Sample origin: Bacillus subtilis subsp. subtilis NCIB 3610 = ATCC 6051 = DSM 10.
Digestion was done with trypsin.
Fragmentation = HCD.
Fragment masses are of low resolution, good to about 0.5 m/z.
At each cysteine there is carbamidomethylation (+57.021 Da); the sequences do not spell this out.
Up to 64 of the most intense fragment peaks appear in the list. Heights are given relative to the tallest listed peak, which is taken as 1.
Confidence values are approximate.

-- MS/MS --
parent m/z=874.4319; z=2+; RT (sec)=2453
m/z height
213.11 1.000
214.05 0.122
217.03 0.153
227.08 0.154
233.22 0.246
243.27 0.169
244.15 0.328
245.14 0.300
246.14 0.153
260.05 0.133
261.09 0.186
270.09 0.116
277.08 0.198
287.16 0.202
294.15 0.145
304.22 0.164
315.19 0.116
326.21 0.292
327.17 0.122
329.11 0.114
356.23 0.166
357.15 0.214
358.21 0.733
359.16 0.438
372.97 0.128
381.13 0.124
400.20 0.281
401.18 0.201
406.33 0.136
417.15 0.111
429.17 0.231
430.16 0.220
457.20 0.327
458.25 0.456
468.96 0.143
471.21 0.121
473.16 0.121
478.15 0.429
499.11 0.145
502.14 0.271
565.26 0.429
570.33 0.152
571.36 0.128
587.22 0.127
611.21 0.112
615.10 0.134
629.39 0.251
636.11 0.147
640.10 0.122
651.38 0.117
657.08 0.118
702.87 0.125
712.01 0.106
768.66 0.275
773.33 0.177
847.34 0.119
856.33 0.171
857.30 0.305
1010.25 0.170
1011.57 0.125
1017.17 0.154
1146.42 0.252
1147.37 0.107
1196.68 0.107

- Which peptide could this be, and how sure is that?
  {"LVLFEEDEHASPSFK": "very strong, 99%"}

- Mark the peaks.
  {"294.15": "y2", "381.13": "y3", "478.15": "y4", "565.26": "y5", "773.33": "y7", "1146.42": "y10", "213.11": "b2", "326.21": "b3", "473.16": "b4", "277.08": "y2-NH3", "1147.37": "y10 isotope"}

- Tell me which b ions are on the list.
  b2, b3 and b4.